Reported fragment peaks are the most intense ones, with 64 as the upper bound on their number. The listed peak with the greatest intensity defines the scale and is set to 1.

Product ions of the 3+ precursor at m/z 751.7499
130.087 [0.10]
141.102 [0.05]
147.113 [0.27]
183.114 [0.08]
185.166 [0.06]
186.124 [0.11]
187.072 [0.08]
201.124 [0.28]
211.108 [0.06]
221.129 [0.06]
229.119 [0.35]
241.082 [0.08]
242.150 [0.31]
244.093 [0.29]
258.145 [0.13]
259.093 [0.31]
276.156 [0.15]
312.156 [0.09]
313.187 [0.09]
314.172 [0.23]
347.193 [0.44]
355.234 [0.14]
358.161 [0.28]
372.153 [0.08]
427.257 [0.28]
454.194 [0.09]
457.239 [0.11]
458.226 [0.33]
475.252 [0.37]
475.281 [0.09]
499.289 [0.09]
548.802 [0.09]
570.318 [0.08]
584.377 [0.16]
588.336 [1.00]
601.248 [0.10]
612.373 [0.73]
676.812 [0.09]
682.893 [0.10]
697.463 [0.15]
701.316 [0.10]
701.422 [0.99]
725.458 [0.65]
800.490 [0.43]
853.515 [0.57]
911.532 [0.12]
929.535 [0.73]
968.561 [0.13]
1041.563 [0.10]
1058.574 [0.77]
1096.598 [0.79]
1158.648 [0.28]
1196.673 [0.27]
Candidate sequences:
#1 [Carbamidomethyl]-KLEALLQGGEVEEVILQAEK (likely)
#2 K[Carbamidomethyl]LEALLQGGEVEEVILQAEK (long shot)
The fragments leave the site open.
From protein: NADH dehydrogenase [ubiquinone] 1 alpha subcomplex subunit 5 (Ndufa5, Q9CPP6)
Position in protein: 67-86
Taxon: Mus musculus
Measured neutral mass: 2252.228 Da
Annotated peaks, assuming the first: y1 at 147.113; y2 at 276.156; y3 at 347.193; y4 at 475.252; y5 at 588.336; y6 at 701.422; y7 at 800.490; y8 at 929.535; y9 at 1058.574; b1 at 186.124; b4 at 499.289; b5 at 612.373; b6 at 725.458; b7 at 853.515; b7^2 at 427.257; b10 at 1096.598; b10^2 at 548.802; y1-17 at 130.087; y2-18 at 258.145; y4-18 at 457.239; y4-17 at 458.226; b2-18^2 at 141.102; b9-18^2 at 475.281; a5 at 584.377; a6 at 697.463; internal GE at 187.072; internal EV-28 at 201.124; internal EV-18 at 211.108; internal EV at 229.119; internal EE-18 at 241.082; internal LQ at 242.150; internal GGE at 244.093; internal EE at 259.093; internal LQA at 313.187; internal LEA at 314.172; internal LLQ at 355.234; internal EVE at 358.161; internal QGGE at 372.153

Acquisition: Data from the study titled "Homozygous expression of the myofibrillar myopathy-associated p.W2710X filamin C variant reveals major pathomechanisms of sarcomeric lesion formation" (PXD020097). Sample species: Mus musculus. Recorded for this sample: material: soleus muscle fiber sarcoplasm, laser-microdissected; extract: tryptic digest. Digestion was done with trypsin. Spectrometer: Q Exactive.